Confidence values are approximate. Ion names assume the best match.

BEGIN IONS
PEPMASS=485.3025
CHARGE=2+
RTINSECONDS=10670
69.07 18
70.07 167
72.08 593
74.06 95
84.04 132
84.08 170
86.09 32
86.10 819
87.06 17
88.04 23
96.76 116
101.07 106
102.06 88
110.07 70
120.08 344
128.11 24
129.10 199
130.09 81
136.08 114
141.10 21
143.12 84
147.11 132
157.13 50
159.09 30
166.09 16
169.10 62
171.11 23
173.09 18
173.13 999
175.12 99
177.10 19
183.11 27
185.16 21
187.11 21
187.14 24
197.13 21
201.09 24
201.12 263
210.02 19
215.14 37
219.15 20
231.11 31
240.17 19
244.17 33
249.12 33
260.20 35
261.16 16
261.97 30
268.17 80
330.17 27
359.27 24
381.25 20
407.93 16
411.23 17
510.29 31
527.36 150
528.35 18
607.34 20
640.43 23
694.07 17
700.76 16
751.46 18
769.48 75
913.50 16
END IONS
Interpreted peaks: 147.11 (y1 +K), 260.20 (y2 +I), 359.27 (y3 +V), 527.36 (y5 +PA), 640.43 (y6 +L), 769.48 (y7 +E), 201.12 (b2 +TV), 330.17 (b3 +E), 129.10 (y1-18), 130.09 (y1-17), 183.11 (b2-18), 74.06 (a1), 173.13 (a2), 141.10 (int(PA-28)), 143.12 (int(AV-28)), 169.10 (int(PA)), 171.11 (int(AV)), 268.17 (int(PAV)), 381.25 (int(LPAV)), 411.23 (int(ELPA)), 70.07 (imm P), 72.08 (imm V), 84.04 (imm E-18), 84.08 (imm K-17), 86.10 (imm L/I), 102.06 (imm E)
Top hit: TVELPAVIK
Confidence: firm
Mods: none; Precursor error: -0.2 ppm; Share of listed intensity explained: 73%; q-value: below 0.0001; Precursor neutral mass: 968.590 Da

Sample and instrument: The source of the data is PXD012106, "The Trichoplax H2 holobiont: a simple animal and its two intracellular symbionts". Species: Trichoplax sp. H2. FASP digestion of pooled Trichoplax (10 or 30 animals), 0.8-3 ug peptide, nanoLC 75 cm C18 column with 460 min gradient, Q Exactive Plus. Sample details: material: whole animals. Cleaved with trypsin. Fragmentation method: HCD.